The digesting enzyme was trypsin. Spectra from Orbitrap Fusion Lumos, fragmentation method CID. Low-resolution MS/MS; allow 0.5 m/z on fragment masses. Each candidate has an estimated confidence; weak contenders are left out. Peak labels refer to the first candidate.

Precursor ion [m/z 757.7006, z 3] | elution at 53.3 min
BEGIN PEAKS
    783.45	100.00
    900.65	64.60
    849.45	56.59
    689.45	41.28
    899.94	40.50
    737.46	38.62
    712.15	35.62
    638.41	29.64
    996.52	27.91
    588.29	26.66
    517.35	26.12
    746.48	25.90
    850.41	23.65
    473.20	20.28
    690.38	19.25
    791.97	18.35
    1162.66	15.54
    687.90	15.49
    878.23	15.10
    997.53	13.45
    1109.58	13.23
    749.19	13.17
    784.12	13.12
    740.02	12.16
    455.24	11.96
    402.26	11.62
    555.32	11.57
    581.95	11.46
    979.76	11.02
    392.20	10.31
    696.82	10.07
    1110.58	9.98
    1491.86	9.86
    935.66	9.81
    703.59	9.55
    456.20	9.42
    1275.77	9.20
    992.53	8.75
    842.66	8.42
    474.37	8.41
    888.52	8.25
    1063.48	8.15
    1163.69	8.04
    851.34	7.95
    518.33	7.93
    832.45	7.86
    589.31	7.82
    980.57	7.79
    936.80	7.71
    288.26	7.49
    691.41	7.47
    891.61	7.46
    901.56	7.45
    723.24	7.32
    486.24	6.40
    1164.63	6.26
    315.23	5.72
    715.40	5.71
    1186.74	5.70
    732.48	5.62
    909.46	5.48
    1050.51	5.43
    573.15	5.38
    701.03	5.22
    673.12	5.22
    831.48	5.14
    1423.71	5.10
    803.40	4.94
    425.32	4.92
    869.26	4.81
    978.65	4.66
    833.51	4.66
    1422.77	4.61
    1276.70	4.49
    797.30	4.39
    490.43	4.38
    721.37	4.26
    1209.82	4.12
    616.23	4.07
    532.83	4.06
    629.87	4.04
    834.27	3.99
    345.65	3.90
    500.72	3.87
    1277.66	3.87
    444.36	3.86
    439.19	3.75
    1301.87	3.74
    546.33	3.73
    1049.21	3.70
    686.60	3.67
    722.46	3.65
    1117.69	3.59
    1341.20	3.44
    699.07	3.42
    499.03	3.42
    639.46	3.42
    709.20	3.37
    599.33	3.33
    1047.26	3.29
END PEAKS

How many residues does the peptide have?
Its length is 21 residues.

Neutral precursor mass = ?
2270.080 Da = 3 × (m/z − 1.00728).

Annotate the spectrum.
  288.26 y2
  315.23 b3
  402.26 y3 or b4
  425.32 y7 2+
  455.24 b5-H2O
  473.20 b5
  474.37 b5 isotope
  517.35 y4
  518.33 y4 isotope
  555.32 y9 2+
  581.95 b12 2+
  588.29 y5
  589.31 y5 isotope
  638.41 b13 2+
  689.45 y6
  690.38 y6 isotope
  712.15 b14 2+
  791.97 b15 2+
  831.48 y7-H2O
  832.45 y7-NH3
  842.66 b16 2+ or y15-H2O 2+
  849.45 y7
  850.41 y7 isotope
  878.23 b17 2+
  899.94 y16 2+
  935.66 y17 2+ or b18 2+
  992.53 b19 2+
  996.52 y8
  997.53 y8 isotope
  1049.21 b20 2+
  1063.48 b11
  1109.58 y9
  1110.58 y9 isotope
  1162.66 b12
  1163.69 b12 isotope
  1275.77 b13
  1276.70 b13 isotope
  1422.77 b14
  1423.71 b14 isotope

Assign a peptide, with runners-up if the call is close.
ADQSAPEGHGLVLFC(cam)TADNLR
Certainty: 99%

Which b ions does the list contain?
b3, b5, b11, b12, b13, b14, b15, b17, b19 and b20.

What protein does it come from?
Aspartate-semialdehyde dehydrogenase (asd, U1EYL2), residues 303 to 323.

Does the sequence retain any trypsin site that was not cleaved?
Zero missed sites.

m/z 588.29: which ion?
m/z 588.29 is labelled y5, which refers to the last 5 residues (ADNLR), charge 1+.